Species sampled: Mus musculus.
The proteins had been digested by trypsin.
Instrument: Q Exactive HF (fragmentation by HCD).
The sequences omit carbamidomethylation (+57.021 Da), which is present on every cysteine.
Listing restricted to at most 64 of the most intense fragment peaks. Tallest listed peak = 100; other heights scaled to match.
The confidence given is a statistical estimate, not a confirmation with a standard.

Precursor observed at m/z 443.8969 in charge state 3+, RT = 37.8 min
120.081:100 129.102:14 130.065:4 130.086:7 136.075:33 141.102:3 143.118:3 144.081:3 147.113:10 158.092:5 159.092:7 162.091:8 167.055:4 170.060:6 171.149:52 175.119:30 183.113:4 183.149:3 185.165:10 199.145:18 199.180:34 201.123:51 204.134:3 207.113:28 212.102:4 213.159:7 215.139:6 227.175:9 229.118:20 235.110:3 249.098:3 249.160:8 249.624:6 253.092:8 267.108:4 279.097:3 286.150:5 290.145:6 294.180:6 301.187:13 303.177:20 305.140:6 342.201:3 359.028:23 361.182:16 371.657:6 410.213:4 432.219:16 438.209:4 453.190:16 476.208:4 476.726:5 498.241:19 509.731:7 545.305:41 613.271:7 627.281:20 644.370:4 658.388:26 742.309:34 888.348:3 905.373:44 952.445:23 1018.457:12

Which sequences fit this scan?
VVLLYDEHGER (99%)

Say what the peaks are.
136.075: immonium Y, 158.092: y1-17, 171.149: a2, 175.119: y1, 199.145: b2, 249.624: y4^2, 286.150: y2-18, 305.140: y5-18^2, 361.182: y3, 371.657: y6^2, 453.190: y7^2, 498.241: y4, 509.731: y8^2, 627.281: y5, 742.309: y6, 888.348: y7-17, 905.373: y7, 1018.457: y8

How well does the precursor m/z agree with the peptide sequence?
Calculation gives m/z 443.8981, hence an error of -2.7 ppm.

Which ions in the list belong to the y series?
y1, y3, y4, y5, y6, y7 and y8.

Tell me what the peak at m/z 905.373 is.
That's y7 at m/z 905.373, in other words the last 7 residues (YDEHGER), charge 1+.

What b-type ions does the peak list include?
b2.